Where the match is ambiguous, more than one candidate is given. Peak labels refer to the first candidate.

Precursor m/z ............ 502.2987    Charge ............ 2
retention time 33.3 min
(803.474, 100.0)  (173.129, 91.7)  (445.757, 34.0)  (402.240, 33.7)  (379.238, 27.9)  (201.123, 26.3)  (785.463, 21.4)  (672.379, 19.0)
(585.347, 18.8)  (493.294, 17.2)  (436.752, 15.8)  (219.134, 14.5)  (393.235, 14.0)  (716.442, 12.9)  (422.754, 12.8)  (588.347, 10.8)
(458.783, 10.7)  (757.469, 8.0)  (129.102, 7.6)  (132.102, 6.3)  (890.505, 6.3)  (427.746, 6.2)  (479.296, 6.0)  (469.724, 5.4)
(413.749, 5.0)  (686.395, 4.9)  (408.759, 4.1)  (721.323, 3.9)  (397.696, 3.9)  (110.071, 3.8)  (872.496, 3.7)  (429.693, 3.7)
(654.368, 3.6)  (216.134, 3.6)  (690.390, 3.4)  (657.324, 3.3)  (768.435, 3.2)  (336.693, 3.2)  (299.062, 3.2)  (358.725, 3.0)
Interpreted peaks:
mz,ion
132.102,y(1)
173.129,a(2)
201.123,b(2)
216.134,internal SK
219.134,y(2)
358.725,y(6)²⁺
393.235,b(7)²⁺
402.240,y(7)²⁺
427.746,b(8)-H2O²⁺
436.752,b(8)²⁺
458.783,y(8)²⁺
493.294,precursor-H2O²⁺
588.347,y(5)
686.395,b(6)
716.442,y(6)
757.469,a(7)
768.435,b(7)-NH3
785.463,b(7)
803.474,y(7)
872.496,b(8)
Leading candidate: SLSKRNVSL 99%
PTMs: none; Precursor mass error: +0.7 ppm; Bond coverage: 7 of 8; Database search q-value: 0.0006; Protein match: DENN domain-containing protein 4C (DENND4C, Q5VZ89)

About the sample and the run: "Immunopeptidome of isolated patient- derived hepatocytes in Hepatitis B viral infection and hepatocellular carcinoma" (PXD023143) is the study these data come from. The sample under study is from Homo sapiens. The sample: extract: HLA-I bound peptides (immunoprecipitation). No digest: the peptides were measured without adding a protease. Tandem mass spectra were obtained on Orbitrap Fusion Lumos by means of HCD fragmentation.